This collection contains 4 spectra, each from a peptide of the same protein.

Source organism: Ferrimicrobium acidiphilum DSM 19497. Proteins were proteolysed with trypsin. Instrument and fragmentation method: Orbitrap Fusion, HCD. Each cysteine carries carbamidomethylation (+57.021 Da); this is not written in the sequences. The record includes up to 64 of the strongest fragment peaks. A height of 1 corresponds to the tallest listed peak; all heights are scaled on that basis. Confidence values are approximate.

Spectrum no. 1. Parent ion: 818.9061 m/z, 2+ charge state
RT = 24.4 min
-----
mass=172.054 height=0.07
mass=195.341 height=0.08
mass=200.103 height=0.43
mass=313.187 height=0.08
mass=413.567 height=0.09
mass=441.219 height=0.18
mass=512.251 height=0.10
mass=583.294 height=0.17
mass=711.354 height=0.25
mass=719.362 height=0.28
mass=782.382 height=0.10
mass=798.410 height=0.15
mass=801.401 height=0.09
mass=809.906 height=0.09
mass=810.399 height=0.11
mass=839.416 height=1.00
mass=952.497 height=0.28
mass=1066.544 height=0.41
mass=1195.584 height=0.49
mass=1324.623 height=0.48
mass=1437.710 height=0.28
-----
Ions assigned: 441.219 -> y3, 512.251 -> y4, 583.294 -> y5, 711.354 -> y6, 782.382 -> y7, 839.416 -> y8, 952.497 -> y9, 1066.544 -> y10, 1195.584 -> y11, 1324.623 -> y12, 1437.710 -> y13, 719.362 -> y13²⁺, 200.103 -> b2, 313.187 -> b3, 798.410 -> b7, 809.906 -> p-H2O²⁺, 810.399 -> p-NH3²⁺
Assignment: AQLEENLGAQAAHER (prob. 99%)

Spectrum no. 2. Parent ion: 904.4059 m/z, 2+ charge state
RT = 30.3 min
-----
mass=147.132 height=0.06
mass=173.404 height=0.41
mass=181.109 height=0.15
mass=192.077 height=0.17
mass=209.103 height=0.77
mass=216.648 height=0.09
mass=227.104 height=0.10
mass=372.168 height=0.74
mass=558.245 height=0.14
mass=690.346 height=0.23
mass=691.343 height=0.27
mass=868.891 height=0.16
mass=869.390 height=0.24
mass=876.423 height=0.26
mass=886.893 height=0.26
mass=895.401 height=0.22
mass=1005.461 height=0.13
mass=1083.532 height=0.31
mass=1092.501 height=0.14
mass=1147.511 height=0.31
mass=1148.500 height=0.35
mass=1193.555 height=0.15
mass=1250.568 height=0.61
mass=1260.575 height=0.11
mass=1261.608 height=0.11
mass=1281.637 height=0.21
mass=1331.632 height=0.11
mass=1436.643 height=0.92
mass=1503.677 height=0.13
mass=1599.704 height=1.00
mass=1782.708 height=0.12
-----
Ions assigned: 690.346 -> y6, 876.423 -> y7, 1005.461 -> y8, 1092.501 -> y9, 1193.555 -> y10, 1250.568 -> y11, 1436.643 -> y12, 1599.704 -> y13, 868.891 -> y14²⁺, 209.103 -> b2, 372.168 -> b3, 558.245 -> b4, 181.109 -> a2, 895.401 -> p-H2O²⁺, 869.390 -> y14²⁺ isotope
Assignment: AHYWGTSEWSADEIR (prob. 99%)

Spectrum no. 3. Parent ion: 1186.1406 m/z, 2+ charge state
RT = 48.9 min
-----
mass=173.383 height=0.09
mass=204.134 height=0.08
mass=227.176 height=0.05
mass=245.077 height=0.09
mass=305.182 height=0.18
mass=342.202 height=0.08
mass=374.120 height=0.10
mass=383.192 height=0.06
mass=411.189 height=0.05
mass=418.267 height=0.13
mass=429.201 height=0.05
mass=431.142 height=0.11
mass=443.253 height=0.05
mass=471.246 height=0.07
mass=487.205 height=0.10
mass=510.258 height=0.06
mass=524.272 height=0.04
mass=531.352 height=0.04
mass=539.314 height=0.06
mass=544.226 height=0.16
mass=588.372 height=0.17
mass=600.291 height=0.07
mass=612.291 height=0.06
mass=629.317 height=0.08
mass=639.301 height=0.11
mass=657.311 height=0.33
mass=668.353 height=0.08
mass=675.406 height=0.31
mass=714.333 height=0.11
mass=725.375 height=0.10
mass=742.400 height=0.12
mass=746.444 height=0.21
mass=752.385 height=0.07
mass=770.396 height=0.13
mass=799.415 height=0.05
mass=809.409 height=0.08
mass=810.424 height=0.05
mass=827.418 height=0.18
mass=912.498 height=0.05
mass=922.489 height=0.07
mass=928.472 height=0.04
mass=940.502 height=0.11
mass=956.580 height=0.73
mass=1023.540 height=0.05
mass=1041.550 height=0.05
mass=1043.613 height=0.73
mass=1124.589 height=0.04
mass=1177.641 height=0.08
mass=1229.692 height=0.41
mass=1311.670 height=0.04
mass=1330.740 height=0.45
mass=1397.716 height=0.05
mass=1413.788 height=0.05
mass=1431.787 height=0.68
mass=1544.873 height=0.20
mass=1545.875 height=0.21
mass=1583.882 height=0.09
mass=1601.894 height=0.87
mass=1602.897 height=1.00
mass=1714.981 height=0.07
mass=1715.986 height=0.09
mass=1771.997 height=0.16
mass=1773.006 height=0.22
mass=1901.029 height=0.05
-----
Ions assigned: 204.134 -> y2, 305.182 -> y3, 418.267 -> y4, 531.352 -> y5, 588.372 -> y6, 675.406 -> y7, 746.444 -> y8, 956.580 -> y10, 1043.613 -> y11, 1229.692 -> y12, 1330.740 -> y13, 1431.787 -> y14, 1544.873 -> y15, 1601.894 -> y16, 1714.981 -> y17, 1771.997 -> y18, 1901.029 -> y19, 227.176 -> b2, 342.202 -> b3, 471.246 -> b4, 600.291 -> b5, 657.311 -> b6, 770.396 -> b7, 827.418 -> b8, 940.502 -> b9, 1041.550 -> b10, 1413.788 -> y14-H2O, 1583.882 -> y16-H2O, 639.301 -> b6-H2O, 752.385 -> b7-H2O, 809.409 -> b8-H2O, 922.489 -> b9-H2O, 1023.540 -> b10-H2O, 1124.589 -> b11-H2O, 443.253 -> a4, 629.317 -> a6, 742.400 -> a7, 1177.641 -> p-NH3²⁺, 245.077 -> DE internal, 374.120 -> DEE internal, 429.201 -> EEGI internal, 431.142 -> DEEG internal, 487.205 -> LDEE internal, 1545.875 -> y15 isotope, 1602.897 -> y16 isotope, 1715.986 -> y17 isotope, 1773.006 -> y18 isotope
Assignment: LLDEEGIGLTTWSPLASGLLTGK (prob. 99%)

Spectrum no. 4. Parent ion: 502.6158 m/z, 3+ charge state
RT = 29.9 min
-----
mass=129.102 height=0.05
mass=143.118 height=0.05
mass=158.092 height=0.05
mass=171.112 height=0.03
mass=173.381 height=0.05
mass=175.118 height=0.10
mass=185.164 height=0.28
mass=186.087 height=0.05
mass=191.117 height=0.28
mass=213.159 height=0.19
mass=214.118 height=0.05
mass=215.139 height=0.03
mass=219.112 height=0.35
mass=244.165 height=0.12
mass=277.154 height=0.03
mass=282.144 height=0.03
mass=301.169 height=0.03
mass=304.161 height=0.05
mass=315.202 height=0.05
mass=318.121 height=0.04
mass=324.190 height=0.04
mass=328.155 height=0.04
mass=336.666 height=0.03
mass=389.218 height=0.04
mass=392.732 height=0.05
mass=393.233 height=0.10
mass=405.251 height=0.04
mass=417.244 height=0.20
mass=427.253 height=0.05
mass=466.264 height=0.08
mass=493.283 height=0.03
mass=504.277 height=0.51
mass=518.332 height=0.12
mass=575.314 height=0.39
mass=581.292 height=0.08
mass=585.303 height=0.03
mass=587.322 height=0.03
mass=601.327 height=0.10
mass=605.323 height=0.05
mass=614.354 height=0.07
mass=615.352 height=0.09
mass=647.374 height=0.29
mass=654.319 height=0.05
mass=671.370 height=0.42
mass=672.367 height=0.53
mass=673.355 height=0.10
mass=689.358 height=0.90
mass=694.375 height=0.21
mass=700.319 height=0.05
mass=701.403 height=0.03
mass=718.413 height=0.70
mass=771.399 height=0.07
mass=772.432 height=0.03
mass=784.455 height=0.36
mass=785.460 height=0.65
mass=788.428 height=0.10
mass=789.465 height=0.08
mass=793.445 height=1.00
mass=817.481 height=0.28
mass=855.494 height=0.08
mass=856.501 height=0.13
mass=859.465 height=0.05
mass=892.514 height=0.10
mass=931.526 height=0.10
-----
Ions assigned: 175.118 -> y1, 304.161 -> y2, 417.244 -> y3, 504.277 -> y4, 575.314 -> y5, 689.358 -> y6, 788.428 -> y7, 859.465 -> y8, 405.251 -> b3, 518.332 -> b4, 647.374 -> b5, 324.190 -> b5²⁺, 718.413 -> b6, 817.481 -> b7, 931.526 -> b8, 466.264 -> b8²⁺, 158.092 -> y1-NH3, 336.666 -> y6-NH3²⁺, 771.399 -> y7-NH3, 427.253 -> LIEA internal
Assignment: KYLIEAVNASLER (prob. 99%)

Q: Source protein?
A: L-glyceraldehyde 3-phosphate reductase (gpr1, A0A0D8FWV0).

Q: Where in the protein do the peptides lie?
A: KYLIEAVNASLER (100-112), AHYWGTSEWSADEIR (148-162), LLDEEGIGLTTWSPLASGLLTGK (198-220), AQLEENLGAQAAHER (291-305).

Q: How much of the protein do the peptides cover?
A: Covered: 66 of 321 residues = 21%.